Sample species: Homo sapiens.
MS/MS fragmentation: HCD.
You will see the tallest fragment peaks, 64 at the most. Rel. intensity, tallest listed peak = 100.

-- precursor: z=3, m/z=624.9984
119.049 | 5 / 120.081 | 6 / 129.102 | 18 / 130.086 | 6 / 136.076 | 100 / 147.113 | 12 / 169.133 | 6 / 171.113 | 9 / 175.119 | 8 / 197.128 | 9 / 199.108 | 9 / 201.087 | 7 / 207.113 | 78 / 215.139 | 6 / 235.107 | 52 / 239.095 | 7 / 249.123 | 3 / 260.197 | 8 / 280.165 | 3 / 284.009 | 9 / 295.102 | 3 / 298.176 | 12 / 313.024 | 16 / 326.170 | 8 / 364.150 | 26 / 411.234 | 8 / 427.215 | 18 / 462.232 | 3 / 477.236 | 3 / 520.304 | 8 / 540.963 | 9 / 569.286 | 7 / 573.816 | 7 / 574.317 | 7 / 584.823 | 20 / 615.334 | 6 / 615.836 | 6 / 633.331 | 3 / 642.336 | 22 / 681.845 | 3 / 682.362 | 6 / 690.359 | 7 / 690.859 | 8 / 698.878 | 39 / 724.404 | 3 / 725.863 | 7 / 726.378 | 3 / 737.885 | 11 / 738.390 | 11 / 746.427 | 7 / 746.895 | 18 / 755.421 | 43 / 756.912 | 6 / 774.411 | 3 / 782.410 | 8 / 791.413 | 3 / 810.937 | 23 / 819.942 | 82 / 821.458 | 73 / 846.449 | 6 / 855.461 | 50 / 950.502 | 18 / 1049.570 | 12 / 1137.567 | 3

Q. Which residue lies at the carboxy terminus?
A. Leucine or isoleucine, written L/I.

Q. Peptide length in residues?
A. The peptide has 15 residues.

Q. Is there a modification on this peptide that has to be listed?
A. No, nothing to report.

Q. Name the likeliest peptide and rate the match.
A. YAELLDEHRTEQKKL (99%)

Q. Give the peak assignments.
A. 136.076 imm. Y; 819.942 y(13)²⁺; 207.113 a(2); 235.107 b(2); 855.461 y(14)²⁺; 755.421 y(12)²⁺; 698.878 y(11)²⁺; 364.150 b(3); 810.937 y(13)-H2O²⁺; 642.336 y(10)²⁺; 584.823 y(9)²⁺; 260.197 y(2); 690.859 y(11)-NH3²⁺ M+1; 520.304 y(8)²⁺; 201.087 internal AE; 690.359 y(11)-NH3²⁺; 846.449 y(14)-H2O²⁺; 477.236 b(4); 633.331 y(10)-H2O²⁺

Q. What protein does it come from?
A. Beta-taxilin (TXLNB, Q8N3L3), residues 169 to 183.